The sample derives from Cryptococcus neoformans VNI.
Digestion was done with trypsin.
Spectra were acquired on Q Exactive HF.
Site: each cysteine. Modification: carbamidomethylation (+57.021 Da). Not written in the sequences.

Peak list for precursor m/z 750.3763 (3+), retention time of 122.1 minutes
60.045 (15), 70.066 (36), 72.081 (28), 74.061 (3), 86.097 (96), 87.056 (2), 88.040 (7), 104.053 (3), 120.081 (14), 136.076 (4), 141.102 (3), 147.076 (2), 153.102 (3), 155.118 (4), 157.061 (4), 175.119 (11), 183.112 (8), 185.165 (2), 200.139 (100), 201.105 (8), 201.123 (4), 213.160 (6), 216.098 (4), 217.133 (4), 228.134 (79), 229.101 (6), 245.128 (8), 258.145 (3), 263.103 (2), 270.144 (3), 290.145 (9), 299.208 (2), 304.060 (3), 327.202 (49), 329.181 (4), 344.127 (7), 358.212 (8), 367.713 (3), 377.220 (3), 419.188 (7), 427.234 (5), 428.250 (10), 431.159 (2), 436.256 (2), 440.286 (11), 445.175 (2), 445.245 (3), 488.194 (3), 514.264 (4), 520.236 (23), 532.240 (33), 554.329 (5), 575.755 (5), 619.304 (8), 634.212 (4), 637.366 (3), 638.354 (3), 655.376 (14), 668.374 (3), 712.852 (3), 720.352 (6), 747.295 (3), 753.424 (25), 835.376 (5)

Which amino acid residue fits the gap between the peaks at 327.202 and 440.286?
A residue mass of 113.084, that of leucine or isoleucine (L/I), matches the observed gap of 113.084.

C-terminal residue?
R, arginine.

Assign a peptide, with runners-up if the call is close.
- NIVLNTPFLSSPMDTVTEDR [99%]

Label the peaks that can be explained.
200.139 a2+, 86.097 immonium L/I, 228.134 b2+, 327.202 b3+, 70.066 immonium P, 532.240 y9++, 72.081 immonium V, 520.236 y4+, 60.045 immonium S, 655.376 b6+, 120.081 immonium F, 175.119 y1+, 440.286 b4+, 428.250 internal VLNT, 290.145 y2+, 619.304 y5+, 183.112 internal LS-H2O, 245.128 internal PF, 201.105 internal PM-CO, 358.212 internal PFL, 344.127 internal PMD, 88.040 immonium D, 419.188 y3+, 720.352 y6+, 213.160 internal IV, 229.101 internal PM, 554.329 b5+, 575.755 y10++, 835.376 y7+, 329.181 internal LNT, 201.123 internal LS, 216.098 internal NT, 217.133 internal PF-CO, 445.245 internal PFLS, 104.053 immonium M, 637.366 b6-H2O+, 638.354 b6-NH3+, 74.061 immonium T, 431.159 internal SPMD, 185.165 internal IV-CO, 445.175 internal PMDT, 87.056 a1+, 299.208 a3+

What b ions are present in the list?
b2, b3, b4, b5 and b6.

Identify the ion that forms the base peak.
m/z 200.139 is due to a2+, that is, the first 2 residues (NI), charge 1+, minus CO.

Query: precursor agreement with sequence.
Calc. m/z 750.3755, error +1.1 ppm.

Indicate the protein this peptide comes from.
Inosine-5'-monophosphate dehydrogenase (CNAG_00441, J9VET5), residues 76 to 95.